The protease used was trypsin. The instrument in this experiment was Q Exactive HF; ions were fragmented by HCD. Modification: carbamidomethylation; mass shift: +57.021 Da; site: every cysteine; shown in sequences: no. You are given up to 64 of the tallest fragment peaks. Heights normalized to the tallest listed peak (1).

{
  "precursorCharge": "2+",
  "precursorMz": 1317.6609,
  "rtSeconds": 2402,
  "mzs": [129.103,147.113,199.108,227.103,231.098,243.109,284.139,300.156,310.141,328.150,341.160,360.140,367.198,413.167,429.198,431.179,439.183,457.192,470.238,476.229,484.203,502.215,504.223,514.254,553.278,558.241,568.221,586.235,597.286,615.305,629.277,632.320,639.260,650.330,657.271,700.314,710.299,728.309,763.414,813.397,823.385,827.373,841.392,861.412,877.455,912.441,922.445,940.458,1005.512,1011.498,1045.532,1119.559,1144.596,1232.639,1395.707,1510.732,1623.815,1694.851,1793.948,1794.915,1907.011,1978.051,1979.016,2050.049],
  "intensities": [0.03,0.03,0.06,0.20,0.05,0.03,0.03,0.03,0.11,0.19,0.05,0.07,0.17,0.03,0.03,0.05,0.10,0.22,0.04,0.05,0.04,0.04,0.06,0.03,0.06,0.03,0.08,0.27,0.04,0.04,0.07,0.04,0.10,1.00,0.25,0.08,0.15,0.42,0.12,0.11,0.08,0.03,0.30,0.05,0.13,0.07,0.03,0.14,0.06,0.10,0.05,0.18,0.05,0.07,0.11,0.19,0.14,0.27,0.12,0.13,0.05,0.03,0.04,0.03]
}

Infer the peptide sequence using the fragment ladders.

A neutral mass of 2633.307 Da follows from the precursor at m/z 1317.6609 with charge 2+.

Reading the y ions from the C-terminus, with water plus a proton (19.018) as the start:
y1 147.113: +128.095 = K
y3 367.198: +220.085 = a gap (could be G + Y, in either order)
y4 553.278: +186.080 = W
y5 650.330: +97.052 = P
y6 763.414: +113.084 = L/I
y7 877.455: +114.041 = N
y8 1005.512: +128.057 = Q
y9 1119.559: +114.047 = N
y10 1232.639: +113.080 = L/I
y11 1395.707: +163.068 = Y
y12 1510.732: +115.025 = D
y13 1623.815: +113.083 = L/I
y14 1694.851: +71.036 = A
y16 1907.011: +212.160 = a gap (could be L/I + V, in either order)
y17 1978.051: +71.040 = A
Final y -> MH+: 656.26 = a gap, not read here

b ladder as read from the N-terminus, with a proton (1.007) as the base:
b2 227.103: +226.096 = a gap (could be E + P, in either order)
b3 328.150: +101.047 = T
b4 457.192: +129.042 = E
b5 586.235: +129.043 = E
b6 657.271: +71.036 = A
b7 728.309: +71.038 = A
b8 841.392: +113.083 = L/I
b9 940.458: +99.066 = V
b10 1011.498: +71.040 = A

These steps get as far as (226.096 Da)TEEAALVALDYLNQNLPW(220.085 Da)K, leaving the gaps open. Any L could be I.

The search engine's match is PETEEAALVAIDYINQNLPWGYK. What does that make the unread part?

PE accounts for the 226.096 gap (calc. 226.095).
GY accounts for the 220.085 gap (calc. 220.085).
Whole peptide: calculated 2633.301 Da, measured 2633.307.

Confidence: 99%
Assignments: 129.103 -> y(1)-H2O, 147.113 -> y(1), 199.108 -> a(2), 227.103 -> b(2), 231.098 -> internal-ET, 243.109 -> internal-NQ, 284.139 -> internal-PW, 300.156 -> a(3), 310.141 -> b(3)-H2O, 328.150 -> b(3), 341.160 -> internal-PWG, 360.140 -> internal-ETE, 367.198 -> y(3), 429.198 -> a(4), 431.179 -> internal-TEEA, 439.183 -> b(4)-H2O, 457.192 -> b(4), 470.238 -> internal-INQN, 504.223 -> internal-PWGY, 553.278 -> y(4), 558.241 -> a(5), 568.221 -> b(5)-H2O, 586.235 -> b(5), 629.277 -> a(6), 639.260 -> b(6)-H2O, 650.330 -> y(5), 657.271 -> b(6), 700.314 -> a(7), 710.299 -> b(7)-H2O, 728.309 -> b(7), 763.414 -> y(6), 813.397 -> a(8), 823.385 -> b(8)-H2O, 841.392 -> b(8), 877.455 -> y(7), 922.445 -> b(9)-H2O, 940.458 -> b(9), 1005.512 -> y(8), 1011.498 -> b(10), 1119.559 -> y(9), 1232.639 -> y(10), 1395.707 -> y(11), 1510.732 -> y(12), 1623.815 -> y(13), 1694.851 -> y(14), 1907.011 -> y(16), 1978.051 -> y(17)